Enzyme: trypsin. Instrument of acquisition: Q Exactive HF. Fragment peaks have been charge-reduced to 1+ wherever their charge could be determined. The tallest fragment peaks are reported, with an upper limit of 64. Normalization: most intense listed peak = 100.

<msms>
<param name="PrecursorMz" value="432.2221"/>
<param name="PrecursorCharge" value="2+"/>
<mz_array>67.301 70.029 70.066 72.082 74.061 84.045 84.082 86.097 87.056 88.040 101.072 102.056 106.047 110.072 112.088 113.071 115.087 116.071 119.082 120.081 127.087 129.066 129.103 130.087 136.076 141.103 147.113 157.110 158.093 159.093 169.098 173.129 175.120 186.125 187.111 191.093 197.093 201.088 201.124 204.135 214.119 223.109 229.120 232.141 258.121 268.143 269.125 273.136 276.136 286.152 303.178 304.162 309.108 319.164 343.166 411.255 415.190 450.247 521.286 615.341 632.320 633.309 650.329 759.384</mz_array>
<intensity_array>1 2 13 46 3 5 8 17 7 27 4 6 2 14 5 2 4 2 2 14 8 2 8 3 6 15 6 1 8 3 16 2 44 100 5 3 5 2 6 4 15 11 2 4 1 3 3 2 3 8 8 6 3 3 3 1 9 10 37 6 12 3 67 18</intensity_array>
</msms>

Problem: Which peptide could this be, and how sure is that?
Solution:
1) NVEAFQR (99%)

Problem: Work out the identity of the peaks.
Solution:
mz,ion
72.082,immonium V
84.045,immonium E-H2O
87.056,a1
101.072,immonium Q
102.056,immonium E
112.088,immonium R-NH3
120.081,immonium F
157.110,y1-H2O
158.093,y1-NH3
175.120,y1
186.125,a2
197.093,b2-NH3
201.088,EA internal
201.124,VE-CO internal
214.119,b2
229.120,VE internal
276.136,FQ internal
286.152,y2-NH3
303.178,y2
343.166,b3
450.247,y3
521.286,y4
632.320,y5-H2O
633.309,y5-NH3
650.329,y5